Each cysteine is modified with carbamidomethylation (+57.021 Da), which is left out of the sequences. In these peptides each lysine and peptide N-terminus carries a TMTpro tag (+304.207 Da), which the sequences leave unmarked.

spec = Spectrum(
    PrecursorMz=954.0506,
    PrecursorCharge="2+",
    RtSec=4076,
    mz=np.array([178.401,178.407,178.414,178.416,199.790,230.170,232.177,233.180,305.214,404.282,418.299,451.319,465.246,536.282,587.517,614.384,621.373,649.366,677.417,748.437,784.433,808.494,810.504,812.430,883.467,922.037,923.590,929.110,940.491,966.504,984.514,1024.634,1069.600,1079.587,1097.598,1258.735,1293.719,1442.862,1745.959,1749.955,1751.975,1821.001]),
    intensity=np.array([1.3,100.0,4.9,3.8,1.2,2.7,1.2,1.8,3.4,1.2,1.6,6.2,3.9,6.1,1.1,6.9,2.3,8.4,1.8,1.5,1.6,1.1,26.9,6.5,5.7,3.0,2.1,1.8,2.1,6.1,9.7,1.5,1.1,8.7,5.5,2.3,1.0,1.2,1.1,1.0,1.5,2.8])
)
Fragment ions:
y1 +K	451.319
y2 +Y	614.384
y4 +PV	810.504
y5 +I	923.590
y6 +T	1024.634
y8 +YA	1258.735
y10 +AI	1442.862
b1 +C	465.246
b2 +A	536.282
b3 +I	649.366
b4 +Y	812.430
b5 +A	883.467
b6 +T	984.514
b7 +I	1097.598
b9 +PV	1293.719
b6-H2O	966.504
b7-H2O	1079.587
a3	621.373
a4	784.433
a7	1069.600
whole tag	305.214
Sequence: CAIYATIPVYK
Conf.: 99%
Modifications: only the fixed ones
Molecular formula: C77[13C]14H145N15[15N]4O22S
Matched intensity: 46%
Backbone bonds with an ion: 9 of 10
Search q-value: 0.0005
Species: Homo sapiens
Measured neutral mass: 1906.087 Da
Peptide ends: one end was not made by the enzyme
Order not shown by the fragments: P8-V9

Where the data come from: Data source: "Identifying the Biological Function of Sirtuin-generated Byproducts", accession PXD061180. The material is from Homo sapiens. Sample conditions: strain: HCT116; material: cell lysate; extract: soluble fraction after 48-58 °C heat gradient; multiplexed treatments: water control, O-acetyl-ADP-ribose, ADP-ribose, nicotinamide, NAD, AMP (1 mM each). Digestion enzyme: trypsin. Acquisition: HCD on Orbitrap Fusion Lumos.